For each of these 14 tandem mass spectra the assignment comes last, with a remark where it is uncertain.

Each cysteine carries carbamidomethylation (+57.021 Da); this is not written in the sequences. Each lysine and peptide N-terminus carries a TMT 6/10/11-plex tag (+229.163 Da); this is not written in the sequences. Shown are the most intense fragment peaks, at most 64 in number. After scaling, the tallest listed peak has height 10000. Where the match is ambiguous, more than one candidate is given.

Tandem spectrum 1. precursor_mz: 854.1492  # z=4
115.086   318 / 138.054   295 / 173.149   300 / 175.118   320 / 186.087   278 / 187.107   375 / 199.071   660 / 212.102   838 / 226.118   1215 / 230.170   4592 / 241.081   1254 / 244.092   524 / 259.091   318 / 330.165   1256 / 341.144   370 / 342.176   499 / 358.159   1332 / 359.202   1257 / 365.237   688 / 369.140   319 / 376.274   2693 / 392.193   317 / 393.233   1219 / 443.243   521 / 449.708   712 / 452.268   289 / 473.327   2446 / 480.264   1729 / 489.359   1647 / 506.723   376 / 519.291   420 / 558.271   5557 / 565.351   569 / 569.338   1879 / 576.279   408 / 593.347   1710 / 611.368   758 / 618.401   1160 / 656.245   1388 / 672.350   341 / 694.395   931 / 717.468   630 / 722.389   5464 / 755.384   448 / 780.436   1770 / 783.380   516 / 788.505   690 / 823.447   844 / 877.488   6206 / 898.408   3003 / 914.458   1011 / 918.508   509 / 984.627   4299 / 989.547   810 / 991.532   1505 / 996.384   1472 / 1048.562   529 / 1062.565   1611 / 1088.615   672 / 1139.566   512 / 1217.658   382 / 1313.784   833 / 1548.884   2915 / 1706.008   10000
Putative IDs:
* SGS(+79.97)DPQDINEQEESEVNAIANPPNPLPSR	more likely than not
* S(+79.97)GSDPQDINEQEESEVNAIANPPNPLPSR	less likely
The site of the modification is ambiguous.
Assignments (top candidate):
* 877.488 = y8
* 558.271 = b4-H3PO4
* 230.170 = whole tag
* 898.408 = b7-H3PO4
* 569.338 = y5
* 780.436 = y7
* 1062.565 = y10
* 991.532 = y9
* 996.384 = b7
* 656.245 = b4
* 359.202 = y3
* 443.243 = b3-H3PO4
* 783.380 = b6-H3PO4
* 342.176 = y3-NH3
* 519.291 = int(PPNPL)
* 341.144 = int(DPQ)
* 672.350 = y13-NH3++
* 175.118 = y1

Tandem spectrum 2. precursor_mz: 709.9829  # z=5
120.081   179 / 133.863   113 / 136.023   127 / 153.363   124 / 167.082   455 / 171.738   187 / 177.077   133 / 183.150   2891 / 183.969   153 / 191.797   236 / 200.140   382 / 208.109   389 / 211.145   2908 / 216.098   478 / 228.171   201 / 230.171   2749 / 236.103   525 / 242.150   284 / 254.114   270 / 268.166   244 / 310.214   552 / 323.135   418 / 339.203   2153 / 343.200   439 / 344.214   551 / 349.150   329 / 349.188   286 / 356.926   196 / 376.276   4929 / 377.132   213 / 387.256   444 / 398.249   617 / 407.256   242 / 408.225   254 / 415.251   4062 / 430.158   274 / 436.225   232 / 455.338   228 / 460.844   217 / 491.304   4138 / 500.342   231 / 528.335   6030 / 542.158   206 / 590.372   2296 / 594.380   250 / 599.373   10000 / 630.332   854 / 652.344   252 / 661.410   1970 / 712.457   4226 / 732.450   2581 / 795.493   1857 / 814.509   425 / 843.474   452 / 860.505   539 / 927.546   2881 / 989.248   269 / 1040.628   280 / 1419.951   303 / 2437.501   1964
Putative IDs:
* NAIAITNISSSDAPLQPLVSS(+79.97)PSLQAAVDK	about even
* NAIAITNIS(+79.97)SSDAPLQPLVSSPSLQAAVDK	less likely
* NAIAITNISSSDAPLQPLVS(+79.97)SPSLQAAVDK	less likely
* NAIAITNISS(+79.97)SDAPLQPLVSSPSLQAAVDK	less likely
The site of the modification is ambiguous.
Assignments (top candidate):
* 599.373 = b4
* 528.335 = b3
* 376.276 = y1
* 712.457 = b5
* 491.304 = y2
* 415.251 = b2
* 211.145 = int(PL)
* 183.150 = int(PL-CO)
* 927.546 = b7
* 230.171 = whole tag
* 732.450 = y5
* 590.372 = y3
* 339.203 = int(PLQ)
* 661.410 = y4
* 795.493 = b6-H2O
* 310.214 = int(PLV)
* 344.214 = b1
* 860.505 = y6
* 216.098 = int(TN)
* 843.474 = y6-NH3
* 387.256 = a2
* 242.150 = int(LQ)
* 1040.628 = b8
* 500.342 = a3
* 377.132 = int(SSSD)

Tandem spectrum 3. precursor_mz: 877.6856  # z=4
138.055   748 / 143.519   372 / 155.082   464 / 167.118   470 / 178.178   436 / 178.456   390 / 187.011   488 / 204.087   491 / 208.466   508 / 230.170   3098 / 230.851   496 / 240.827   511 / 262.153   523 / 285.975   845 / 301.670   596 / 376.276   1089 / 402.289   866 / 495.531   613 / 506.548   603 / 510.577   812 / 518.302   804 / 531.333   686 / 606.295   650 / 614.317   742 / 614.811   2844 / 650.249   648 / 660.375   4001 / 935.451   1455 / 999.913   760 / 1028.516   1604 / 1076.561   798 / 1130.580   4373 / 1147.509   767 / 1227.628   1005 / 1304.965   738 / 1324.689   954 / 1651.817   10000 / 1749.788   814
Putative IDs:
* SLTEISTDFDRSS(+79.97)PPLQPPPVNSLTTENR	more likely than not
* SLTEISTDFDRS(+79.97)SPPLQPPPVNSLTTENR	less likely
The site of the modification is ambiguous.
Assignments (top candidate):
* 1130.580 = y10
* 660.375 = b4
* 230.170 = whole tag
* 1227.628 = y11
* 1324.689 = y12
* 402.289 = a2
* 1076.561 = b8
* 614.317 = y11++
* 531.333 = b3

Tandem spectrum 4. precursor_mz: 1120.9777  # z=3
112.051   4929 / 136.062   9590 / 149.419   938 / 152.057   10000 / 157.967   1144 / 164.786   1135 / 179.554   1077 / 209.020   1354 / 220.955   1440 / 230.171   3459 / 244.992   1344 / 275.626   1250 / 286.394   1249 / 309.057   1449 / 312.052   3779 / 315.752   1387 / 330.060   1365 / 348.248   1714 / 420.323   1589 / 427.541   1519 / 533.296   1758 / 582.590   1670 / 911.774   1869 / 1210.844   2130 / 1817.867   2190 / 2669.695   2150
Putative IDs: no peptide assigned

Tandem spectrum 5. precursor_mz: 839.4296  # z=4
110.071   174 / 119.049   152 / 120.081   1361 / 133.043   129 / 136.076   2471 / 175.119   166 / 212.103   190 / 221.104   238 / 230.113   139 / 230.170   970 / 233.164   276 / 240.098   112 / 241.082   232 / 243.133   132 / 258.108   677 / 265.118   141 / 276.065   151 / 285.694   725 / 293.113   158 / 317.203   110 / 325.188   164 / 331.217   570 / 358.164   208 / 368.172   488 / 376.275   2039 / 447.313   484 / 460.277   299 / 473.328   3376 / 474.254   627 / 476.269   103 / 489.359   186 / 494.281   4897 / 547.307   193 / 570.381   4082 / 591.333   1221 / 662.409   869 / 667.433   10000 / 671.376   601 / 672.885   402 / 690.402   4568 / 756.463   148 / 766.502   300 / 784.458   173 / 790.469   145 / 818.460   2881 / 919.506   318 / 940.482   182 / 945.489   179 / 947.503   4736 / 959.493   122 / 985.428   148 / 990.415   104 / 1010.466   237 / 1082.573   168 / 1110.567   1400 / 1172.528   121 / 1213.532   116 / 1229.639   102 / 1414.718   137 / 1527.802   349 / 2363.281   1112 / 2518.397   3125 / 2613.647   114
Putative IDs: no peptide assigned

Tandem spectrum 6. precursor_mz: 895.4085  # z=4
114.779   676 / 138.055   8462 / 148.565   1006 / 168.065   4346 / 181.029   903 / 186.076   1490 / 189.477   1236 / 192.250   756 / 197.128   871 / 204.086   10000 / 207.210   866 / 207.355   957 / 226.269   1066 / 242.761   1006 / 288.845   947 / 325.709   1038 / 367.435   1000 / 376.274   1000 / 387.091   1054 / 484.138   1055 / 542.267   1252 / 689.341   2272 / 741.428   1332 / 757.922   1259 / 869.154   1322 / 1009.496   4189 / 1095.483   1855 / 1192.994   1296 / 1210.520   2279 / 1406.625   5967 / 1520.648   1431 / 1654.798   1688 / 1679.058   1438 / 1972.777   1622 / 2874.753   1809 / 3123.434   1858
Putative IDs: no confident match

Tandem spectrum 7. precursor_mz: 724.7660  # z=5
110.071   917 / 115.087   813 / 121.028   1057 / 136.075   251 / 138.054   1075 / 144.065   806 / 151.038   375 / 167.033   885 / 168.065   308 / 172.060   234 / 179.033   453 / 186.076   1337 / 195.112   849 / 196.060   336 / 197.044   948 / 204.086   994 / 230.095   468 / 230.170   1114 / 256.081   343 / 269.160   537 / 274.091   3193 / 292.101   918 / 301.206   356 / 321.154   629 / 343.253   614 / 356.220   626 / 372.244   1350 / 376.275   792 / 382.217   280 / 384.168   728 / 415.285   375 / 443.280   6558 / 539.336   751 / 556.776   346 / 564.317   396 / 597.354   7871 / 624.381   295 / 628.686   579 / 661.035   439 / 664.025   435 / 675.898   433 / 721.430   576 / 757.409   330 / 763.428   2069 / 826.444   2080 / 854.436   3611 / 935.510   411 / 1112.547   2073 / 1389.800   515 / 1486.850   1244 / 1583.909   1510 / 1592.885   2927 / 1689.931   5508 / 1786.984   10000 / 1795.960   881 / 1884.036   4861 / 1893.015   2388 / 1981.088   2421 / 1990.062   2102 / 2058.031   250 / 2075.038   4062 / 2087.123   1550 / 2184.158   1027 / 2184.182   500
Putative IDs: unknown

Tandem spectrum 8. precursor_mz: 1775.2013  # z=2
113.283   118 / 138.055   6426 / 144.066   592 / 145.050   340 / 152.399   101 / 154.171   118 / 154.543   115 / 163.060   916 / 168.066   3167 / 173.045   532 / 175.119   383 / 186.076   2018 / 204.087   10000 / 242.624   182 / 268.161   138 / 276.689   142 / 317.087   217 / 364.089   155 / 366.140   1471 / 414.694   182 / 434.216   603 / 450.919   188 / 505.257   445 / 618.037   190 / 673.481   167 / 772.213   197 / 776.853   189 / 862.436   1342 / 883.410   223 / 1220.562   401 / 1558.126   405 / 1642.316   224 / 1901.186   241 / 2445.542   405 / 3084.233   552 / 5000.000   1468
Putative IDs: not identified

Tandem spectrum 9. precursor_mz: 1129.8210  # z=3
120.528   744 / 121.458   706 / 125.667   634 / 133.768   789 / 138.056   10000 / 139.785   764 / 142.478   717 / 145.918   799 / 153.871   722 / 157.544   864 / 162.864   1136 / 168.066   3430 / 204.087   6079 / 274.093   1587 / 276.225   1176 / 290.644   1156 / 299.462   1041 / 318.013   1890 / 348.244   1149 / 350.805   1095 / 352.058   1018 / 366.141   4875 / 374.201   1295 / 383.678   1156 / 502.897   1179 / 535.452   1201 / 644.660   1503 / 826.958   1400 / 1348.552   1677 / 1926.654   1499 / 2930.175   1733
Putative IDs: none found

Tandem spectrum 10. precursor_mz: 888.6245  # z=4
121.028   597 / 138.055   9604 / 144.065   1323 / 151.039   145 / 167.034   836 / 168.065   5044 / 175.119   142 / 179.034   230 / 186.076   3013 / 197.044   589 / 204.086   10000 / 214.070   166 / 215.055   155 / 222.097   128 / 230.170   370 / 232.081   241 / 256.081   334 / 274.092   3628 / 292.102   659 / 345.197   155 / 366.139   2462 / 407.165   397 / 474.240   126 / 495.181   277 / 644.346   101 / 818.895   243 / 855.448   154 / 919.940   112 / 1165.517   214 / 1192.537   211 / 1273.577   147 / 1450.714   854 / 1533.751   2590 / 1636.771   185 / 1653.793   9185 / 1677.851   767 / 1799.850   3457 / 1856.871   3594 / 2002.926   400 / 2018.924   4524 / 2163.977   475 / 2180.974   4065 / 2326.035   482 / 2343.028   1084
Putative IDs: unknown

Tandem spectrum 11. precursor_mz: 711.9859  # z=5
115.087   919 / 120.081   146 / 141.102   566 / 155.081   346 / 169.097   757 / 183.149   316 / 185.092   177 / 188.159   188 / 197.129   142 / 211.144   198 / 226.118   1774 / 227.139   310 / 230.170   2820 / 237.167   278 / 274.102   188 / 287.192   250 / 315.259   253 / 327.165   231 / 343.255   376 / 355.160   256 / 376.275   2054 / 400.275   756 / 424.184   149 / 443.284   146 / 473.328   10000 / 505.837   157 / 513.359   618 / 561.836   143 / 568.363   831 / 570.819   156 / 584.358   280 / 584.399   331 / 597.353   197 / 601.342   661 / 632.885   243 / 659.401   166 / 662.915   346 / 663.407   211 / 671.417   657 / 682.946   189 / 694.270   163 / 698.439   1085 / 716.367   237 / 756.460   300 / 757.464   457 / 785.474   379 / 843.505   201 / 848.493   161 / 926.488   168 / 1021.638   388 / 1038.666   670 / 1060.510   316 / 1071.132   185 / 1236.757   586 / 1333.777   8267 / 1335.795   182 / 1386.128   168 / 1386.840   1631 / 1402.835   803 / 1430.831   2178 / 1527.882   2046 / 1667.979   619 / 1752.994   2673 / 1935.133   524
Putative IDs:
* GLLAQGLRPESPPPAGPLLNGAPAGES(+79.97)PQPK with an M+1 precursor	highly likely
Cleavages seen: 10 of 30; Order not fixed by the main ion series: Q5-R8, S11-S27, P28-Q29
Assignments:
* 473.328 = y2
* 1333.777 = b11-H2O
* 230.170 = whole tag
* 1752.994 = b16-H2O
* 1430.831 = b12-H2O
* 376.275 = y1
* 1527.882 = b13-H2O
* 226.118 = int(PQ)
* 698.439 = y4
* 568.363 = b9++
* 169.097 = int(PA)
* 400.275 = b2
* 1038.666 = b8
* 513.359 = b3
* 141.102 = int(PA-CO)
* 1021.638 = b8-NH3
* 155.081 = int(GP)
* 584.399 = b4
* 183.149 = int(PL-CO)
* 584.358 = y3-NH3
* 237.167 = y2++
* 355.160 = int(PAGE)
* 287.192 = b1
* 632.885 = b10++
* 211.144 = int(PL)
* 185.092 = int(SP)
* 848.493 = b15-H2O++

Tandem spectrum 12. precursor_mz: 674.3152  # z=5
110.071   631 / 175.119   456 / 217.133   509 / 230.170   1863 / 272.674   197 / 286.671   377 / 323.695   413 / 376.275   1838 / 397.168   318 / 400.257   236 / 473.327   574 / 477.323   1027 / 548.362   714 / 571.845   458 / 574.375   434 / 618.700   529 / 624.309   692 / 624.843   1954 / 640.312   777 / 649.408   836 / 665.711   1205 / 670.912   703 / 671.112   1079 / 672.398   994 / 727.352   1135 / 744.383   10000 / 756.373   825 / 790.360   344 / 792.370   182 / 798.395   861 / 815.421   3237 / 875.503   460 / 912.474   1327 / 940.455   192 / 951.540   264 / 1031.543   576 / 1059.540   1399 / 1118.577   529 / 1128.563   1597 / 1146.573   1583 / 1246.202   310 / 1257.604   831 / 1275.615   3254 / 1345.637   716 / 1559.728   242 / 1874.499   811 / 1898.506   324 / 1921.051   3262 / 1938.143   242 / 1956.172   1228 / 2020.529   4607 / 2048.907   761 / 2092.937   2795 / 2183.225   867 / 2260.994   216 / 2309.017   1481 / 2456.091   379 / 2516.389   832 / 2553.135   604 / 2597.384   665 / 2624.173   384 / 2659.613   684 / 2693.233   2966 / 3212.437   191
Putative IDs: none found

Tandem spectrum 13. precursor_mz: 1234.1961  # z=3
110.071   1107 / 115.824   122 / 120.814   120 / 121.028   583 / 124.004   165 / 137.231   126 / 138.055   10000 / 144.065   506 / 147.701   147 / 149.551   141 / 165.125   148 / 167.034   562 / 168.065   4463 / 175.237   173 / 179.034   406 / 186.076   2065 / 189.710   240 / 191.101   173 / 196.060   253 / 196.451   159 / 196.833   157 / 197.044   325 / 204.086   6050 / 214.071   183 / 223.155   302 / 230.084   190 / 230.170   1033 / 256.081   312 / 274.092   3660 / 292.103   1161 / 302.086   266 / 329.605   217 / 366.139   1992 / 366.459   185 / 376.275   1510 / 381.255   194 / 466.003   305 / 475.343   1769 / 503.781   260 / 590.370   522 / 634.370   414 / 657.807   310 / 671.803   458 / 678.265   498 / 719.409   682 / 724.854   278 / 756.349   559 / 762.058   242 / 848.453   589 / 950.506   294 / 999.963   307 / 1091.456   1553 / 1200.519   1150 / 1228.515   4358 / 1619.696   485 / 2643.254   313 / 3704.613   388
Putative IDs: none found

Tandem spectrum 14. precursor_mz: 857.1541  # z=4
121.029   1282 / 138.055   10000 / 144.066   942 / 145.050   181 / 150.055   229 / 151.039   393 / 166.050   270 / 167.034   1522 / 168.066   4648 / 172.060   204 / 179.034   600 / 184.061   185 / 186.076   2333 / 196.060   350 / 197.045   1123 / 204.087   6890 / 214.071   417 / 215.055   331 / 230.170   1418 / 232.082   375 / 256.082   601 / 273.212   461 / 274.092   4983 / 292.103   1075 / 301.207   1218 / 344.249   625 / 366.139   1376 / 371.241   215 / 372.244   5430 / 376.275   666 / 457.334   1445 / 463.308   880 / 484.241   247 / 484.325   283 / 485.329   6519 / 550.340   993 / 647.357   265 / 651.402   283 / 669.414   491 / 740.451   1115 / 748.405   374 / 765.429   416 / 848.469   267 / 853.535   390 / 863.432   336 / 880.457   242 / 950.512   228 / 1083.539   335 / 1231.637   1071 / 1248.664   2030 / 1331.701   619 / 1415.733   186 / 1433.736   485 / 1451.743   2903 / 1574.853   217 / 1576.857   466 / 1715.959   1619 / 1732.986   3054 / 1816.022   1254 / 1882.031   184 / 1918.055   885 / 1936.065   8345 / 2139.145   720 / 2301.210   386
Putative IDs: no peptide assigned

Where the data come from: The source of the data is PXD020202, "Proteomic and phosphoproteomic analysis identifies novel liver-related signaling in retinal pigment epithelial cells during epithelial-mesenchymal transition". Sample: Homo sapiens. Urea lysis, reduction/alkylation, trypsin digestion, TMT 10-plex labelling, high-pH reversed-phase fractionation (24 global, 12 Fe3+-IMAC phospho fractions), nano C18 LC on Q Exactive, data-dependent HCD top 12. Digestion was done with trypsin. The mass spectrometer used for acquisition was Q Exactive. Fragment m/z values are singly charged equivalents where a charge could be assigned, and as recorded otherwise.